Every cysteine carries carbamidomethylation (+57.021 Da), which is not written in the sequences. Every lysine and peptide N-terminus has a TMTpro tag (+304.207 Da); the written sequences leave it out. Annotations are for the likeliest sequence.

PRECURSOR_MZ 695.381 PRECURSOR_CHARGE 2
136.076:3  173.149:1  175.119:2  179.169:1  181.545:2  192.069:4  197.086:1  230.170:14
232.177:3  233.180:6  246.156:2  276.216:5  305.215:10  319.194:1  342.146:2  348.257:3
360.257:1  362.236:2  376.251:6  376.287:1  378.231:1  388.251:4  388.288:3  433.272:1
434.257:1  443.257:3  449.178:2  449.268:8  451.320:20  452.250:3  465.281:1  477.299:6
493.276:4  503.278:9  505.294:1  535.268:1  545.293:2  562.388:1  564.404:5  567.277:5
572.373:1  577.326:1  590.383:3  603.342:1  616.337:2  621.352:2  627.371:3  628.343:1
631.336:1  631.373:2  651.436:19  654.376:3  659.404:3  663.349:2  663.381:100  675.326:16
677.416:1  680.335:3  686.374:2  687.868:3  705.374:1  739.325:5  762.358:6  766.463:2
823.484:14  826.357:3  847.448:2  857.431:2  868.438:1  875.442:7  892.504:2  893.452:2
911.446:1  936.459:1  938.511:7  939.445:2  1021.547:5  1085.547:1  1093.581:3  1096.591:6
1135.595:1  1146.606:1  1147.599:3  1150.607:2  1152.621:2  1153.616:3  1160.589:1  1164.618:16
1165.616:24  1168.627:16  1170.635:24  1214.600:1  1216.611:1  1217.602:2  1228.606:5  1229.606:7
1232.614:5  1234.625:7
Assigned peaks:
- y1 +K, 451.320
- y3 +VT, 651.436
- y4 +D, 766.463
- y5 +G, 823.484
- y6 +D, 938.511
- b1 +M[Oxidation], 452.250
- b2 +D, 567.277
- b4 +GD, 739.325
- b6 +VT, 939.445
- b2-CH4SO, 503.278
- b4-CH4SO, 675.326
- b6-CH4SO, 875.442
- a6, 911.446
- precursor-CH4SO^2, 663.381
- precursor-H2O^2, 686.374
- cleaved tag, 305.215
Best candidate: M[Oxidation]DGDVTK (high)
Modifications: oxidation on M1
Formula: C46[13C]14H102N10[15N]4O20S
Theoretical neutral mass: 1388.7467 Da
Explained intensity: 43%
Organism: Mus musculus
Neutral mass: 1388.747 Da

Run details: Source species: Mus musculus. Experimental condition: material: cerebellum; tmt mix: wild type and Fmr1 knockout. The protein sample was treated with trypsin for digestion. MS2 spectra: HCD, acquired on Orbitrap Eclipse.